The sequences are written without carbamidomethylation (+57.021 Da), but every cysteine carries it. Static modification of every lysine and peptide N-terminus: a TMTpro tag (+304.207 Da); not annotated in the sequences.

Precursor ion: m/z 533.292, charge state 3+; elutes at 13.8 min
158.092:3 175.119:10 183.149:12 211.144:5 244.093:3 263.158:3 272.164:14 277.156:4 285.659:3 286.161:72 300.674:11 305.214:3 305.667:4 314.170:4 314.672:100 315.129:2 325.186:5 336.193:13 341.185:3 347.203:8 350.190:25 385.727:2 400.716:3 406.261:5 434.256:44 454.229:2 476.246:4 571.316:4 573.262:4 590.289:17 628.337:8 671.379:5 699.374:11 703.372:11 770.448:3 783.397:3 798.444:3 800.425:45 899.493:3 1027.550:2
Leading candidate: EHGAVPLNEATR
Confidence: firm
Formula: C62[13C]7H113N19[15N]2O22
Explained intensity: 90%
From protein: UBX domain-containing protein 2B (Ubxn2b, P0C627)
Position in protein: 94-105
Order not shown by the fragments: A10-T11
Assignments: y1-17 at 158.092 | y1 at 175.119 | internal PL-28 at 183.149 | internal PL at 211.144 | internal NE at 244.093 | b2-18^2+ at 277.156 | b2^2+ at 286.161 | whole tag at 305.214 | b3-18^2+ at 305.667 | b3^2+ at 314.672 | internal NEA at 315.129 | internal PLN at 325.186 | b4-18^2+ at 341.185 | y3 at 347.203 | b4^2+ at 350.190 | y7^2+ at 400.716 | a1 at 406.261 | b1 at 434.256 | internal PLNE at 454.229 | y4 at 476.246 | b2 at 571.316 | y5-17 at 573.262 | y5 at 590.289 | b3 at 628.337 | a4 at 671.379 | b4 at 699.374 | y6 at 703.372 | a5 at 770.448 | y7-17 at 783.397 | b5 at 798.444 | y7 at 800.425 | y8 at 899.493 | y10 at 1027.550

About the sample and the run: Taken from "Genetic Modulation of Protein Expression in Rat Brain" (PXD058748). Sample organism: Rattus norvegicus. The sample: material: whole brain. The proteins had been digested by trypsin. Instrument = Orbitrap Fusion; fragmentation = HCD.